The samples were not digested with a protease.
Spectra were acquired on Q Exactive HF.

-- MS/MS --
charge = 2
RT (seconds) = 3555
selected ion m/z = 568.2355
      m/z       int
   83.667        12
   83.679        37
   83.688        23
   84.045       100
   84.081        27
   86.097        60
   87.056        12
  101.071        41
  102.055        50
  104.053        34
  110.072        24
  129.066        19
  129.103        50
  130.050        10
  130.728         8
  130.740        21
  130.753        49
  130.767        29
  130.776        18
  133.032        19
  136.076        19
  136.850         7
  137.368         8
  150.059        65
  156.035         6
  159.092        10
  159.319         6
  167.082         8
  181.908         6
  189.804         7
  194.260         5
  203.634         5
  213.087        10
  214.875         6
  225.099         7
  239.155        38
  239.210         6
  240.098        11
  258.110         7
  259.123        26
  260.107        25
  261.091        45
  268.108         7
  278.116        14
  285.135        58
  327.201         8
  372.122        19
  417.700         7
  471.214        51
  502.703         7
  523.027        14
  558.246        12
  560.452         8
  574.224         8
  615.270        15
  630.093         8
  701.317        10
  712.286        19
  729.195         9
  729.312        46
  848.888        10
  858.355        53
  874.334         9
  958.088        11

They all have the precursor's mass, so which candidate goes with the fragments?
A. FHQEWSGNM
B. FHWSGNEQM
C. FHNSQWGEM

Option B.

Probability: 99%
Peak annotations:
immonium E-H2O	84.045
immonium N	87.056
immonium Q	101.071
immonium E	102.055
immonium M	104.053
immonium H	110.072
y1	150.059
immonium W	159.092
y2-H2O	260.107
y2-NH3	261.091
y2	278.116
b2	285.135
b3	471.214
b4	558.246
b5	615.270
a6	701.317
b6-NH3	712.286
b6	729.312
b7	858.355